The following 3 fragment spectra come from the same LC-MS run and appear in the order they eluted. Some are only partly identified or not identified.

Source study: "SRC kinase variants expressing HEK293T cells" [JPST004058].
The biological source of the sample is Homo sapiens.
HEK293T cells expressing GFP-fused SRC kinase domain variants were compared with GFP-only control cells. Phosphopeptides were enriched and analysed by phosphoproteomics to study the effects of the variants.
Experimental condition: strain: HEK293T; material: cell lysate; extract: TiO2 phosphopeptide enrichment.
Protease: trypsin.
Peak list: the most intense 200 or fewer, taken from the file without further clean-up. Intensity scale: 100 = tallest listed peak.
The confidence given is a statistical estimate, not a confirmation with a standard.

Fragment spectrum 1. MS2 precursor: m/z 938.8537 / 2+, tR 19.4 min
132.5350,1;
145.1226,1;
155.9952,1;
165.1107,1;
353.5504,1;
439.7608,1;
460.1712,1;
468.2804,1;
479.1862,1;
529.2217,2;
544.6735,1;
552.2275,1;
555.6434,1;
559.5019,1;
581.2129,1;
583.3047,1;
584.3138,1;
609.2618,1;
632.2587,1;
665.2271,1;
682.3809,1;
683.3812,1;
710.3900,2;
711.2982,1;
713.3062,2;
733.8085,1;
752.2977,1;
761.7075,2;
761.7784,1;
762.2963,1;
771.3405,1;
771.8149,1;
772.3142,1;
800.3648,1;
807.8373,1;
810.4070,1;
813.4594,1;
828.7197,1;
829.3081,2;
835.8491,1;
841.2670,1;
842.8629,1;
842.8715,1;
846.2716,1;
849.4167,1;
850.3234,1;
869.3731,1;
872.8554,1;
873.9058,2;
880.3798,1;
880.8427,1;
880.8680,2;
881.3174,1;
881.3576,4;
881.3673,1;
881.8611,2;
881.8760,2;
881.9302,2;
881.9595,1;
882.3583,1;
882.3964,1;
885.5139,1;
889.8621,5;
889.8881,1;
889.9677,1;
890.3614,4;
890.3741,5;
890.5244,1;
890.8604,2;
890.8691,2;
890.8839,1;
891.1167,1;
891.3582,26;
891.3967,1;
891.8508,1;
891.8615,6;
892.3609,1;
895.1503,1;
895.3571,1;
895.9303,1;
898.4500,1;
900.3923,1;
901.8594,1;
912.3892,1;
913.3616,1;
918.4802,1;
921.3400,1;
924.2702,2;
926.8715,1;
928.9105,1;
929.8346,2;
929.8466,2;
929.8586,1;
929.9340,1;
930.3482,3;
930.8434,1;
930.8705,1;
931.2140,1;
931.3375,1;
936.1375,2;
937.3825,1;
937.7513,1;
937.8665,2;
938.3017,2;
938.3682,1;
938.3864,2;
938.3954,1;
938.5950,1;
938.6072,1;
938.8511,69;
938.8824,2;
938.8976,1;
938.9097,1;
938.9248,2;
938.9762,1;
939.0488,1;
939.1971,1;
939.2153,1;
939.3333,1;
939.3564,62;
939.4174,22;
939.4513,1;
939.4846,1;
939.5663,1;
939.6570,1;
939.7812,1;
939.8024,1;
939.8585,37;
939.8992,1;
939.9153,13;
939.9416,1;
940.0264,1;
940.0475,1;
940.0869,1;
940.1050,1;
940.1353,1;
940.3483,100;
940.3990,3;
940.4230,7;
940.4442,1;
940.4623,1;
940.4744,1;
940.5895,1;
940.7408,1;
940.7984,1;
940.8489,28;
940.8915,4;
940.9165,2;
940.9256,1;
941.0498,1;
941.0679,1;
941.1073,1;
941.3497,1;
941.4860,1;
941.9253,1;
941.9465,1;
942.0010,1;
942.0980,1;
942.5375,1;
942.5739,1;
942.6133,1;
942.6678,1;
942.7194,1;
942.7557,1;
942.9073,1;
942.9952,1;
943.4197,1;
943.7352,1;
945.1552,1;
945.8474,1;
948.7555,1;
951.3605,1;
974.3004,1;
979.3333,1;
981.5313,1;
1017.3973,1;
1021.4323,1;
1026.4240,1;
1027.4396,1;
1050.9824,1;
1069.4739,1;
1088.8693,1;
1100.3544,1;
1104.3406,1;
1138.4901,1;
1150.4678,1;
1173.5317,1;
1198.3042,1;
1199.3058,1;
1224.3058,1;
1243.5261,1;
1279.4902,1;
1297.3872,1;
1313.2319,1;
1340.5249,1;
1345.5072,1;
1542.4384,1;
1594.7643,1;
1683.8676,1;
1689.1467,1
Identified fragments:
889.8621	precursor-H3PO4++
890.3614	precursor-H3PO4++ iso1
881.3576	b(9)-H3PO4
930.3482	precursor-H2O++ iso1
929.8466	precursor-H2O++
890.8604	precursor-H3PO4++ iso2
930.8434	precursor-H2O++ iso2
762.2963	y(14)-H2O++
931.3375	precursor-H2O++ iso3
609.2618	y(5)
1340.5249	y(11)
979.3333	b(9)
1173.5317	y(10)
880.3798	y(8)-H2O
Putative IDs:
#1 YGDGGSS[Phospho]FQSTTGHC[Carbamidomethyl]VH: tentative
#2 YGDGGSSFQS[Phospho]TTGHC[Carbamidomethyl]VH: speculative

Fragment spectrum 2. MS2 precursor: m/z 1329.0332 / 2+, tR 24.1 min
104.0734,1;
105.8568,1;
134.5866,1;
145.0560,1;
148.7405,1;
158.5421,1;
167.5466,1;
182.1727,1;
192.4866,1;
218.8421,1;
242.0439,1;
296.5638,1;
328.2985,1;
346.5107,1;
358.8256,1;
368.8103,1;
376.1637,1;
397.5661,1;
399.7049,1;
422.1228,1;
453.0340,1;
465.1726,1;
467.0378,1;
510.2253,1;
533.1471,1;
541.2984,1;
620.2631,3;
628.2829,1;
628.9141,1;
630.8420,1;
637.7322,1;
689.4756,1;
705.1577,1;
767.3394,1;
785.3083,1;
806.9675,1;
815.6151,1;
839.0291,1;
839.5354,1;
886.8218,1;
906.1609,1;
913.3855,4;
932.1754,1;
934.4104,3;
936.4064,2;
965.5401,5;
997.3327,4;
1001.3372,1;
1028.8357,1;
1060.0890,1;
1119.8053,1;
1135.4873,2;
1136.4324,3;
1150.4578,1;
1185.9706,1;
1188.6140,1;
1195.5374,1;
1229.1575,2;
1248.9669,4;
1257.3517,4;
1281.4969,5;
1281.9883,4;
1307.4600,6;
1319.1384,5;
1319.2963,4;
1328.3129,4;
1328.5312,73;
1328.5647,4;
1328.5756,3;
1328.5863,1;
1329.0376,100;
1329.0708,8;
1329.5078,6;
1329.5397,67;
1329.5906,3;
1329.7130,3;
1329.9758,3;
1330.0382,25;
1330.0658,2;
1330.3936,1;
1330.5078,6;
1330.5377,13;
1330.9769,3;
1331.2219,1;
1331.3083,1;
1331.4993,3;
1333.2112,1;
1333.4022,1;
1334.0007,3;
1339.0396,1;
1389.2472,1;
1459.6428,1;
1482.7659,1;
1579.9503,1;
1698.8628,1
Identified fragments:
1328.5312	precursor++
934.4104	y(8)
1135.4873	y(10)
1185.9706	y(21)-NH3++
Putative IDs:
#1 GPNY[Phospho]TSGYGTNSELSNPSETESER as its M+1 isotope: speculative
#2 GPN[Deamidated]YTSGY[Phospho]GTNSELSNPSETESER: speculative
#3 GPNYTSGY[Phospho]GTN[Deamidated]SELSNPSETESER: speculative
#4 GPNYTSGY[Phospho]GTNSELSNPSETESER as its M+1 isotope: speculative

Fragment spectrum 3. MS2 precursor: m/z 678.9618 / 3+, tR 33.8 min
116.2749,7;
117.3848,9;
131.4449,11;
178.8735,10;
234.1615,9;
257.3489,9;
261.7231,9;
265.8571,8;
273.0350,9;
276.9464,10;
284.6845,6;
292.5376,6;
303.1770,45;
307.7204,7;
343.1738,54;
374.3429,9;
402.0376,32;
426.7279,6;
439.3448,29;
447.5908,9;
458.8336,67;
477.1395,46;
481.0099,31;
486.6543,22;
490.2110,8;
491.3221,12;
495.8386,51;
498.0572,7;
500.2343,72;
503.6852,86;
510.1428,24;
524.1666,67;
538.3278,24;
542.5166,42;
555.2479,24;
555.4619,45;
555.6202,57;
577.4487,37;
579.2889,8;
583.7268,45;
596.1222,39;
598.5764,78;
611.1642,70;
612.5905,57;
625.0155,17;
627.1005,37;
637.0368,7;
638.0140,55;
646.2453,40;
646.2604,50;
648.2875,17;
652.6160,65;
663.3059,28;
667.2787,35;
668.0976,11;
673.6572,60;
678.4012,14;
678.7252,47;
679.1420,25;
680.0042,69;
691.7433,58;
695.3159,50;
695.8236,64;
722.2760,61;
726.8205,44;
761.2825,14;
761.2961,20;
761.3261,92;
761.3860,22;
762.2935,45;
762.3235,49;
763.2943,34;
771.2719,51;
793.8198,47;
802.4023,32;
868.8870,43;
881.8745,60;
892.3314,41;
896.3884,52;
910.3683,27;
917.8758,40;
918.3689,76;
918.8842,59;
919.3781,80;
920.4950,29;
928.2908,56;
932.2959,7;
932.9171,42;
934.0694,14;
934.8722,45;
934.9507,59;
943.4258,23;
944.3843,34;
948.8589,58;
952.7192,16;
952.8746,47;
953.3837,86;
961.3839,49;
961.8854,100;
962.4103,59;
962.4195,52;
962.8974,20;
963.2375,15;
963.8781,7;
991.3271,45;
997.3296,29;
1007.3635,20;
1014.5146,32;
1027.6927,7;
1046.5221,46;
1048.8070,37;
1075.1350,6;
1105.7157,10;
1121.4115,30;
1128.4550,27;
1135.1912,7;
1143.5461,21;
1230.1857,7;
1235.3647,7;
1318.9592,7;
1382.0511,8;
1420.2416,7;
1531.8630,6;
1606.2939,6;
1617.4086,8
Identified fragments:
961.8854	y(15)++ iso1
503.6852	y(7)++
953.3837	y(15)-NH3++ iso1
695.8236	b(12)++ iso1
695.3159	b(12)++
646.2604	y(4)
961.3839	y(15)++
952.8746	y(15)-NH3++
892.3314	y(6)
917.8758	y(14)++
1121.4115	y(8)
1143.5461	b(10)
761.2825	y(5)
Putative IDs:
#1 ISTMRPDIDNMDEY[Phospho]VR: fair